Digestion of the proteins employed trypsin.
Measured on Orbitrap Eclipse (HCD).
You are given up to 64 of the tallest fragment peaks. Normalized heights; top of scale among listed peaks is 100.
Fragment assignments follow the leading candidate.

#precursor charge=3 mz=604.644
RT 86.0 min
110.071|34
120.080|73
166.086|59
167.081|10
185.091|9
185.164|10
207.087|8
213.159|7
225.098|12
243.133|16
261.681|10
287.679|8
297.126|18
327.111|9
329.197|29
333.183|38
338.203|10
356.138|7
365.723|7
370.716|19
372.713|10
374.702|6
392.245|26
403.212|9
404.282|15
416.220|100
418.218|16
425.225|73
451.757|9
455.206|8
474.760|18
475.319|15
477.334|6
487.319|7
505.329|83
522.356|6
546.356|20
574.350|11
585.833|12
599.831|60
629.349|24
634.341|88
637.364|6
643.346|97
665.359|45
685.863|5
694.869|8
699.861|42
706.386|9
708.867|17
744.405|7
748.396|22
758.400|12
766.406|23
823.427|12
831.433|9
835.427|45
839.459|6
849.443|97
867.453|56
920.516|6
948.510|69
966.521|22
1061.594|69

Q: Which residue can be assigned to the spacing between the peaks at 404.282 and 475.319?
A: The match is alanine (A): gap 71.037, residue mass 71.037.

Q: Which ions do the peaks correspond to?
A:
  166.086 y1
  297.126 y2
  404.282 b1
  475.319 b2
  546.356 b3
  706.386 b4
  835.427 b5
  948.510 b6
  1061.594 b7
  599.831 b8^2
  643.346 b9^2
  708.867 b10^2
  758.400 b11^2
  634.341 b9-18^2
  699.861 b10-18^2
  920.516 a6
  207.087 int(HS-18)
  225.098 int(HS)
  243.133 int(EL)
  356.138 int(HSM)
  455.206 int(HSMV)
  110.071 H immonium
  120.080 F immonium

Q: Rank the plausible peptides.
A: (tmtpro)-VAAC(cam)ELLHSMVMF (very high)

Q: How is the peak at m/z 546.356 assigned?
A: m/z 546.356 represents b3, namely the first 3 residues (VAA), charge 1+.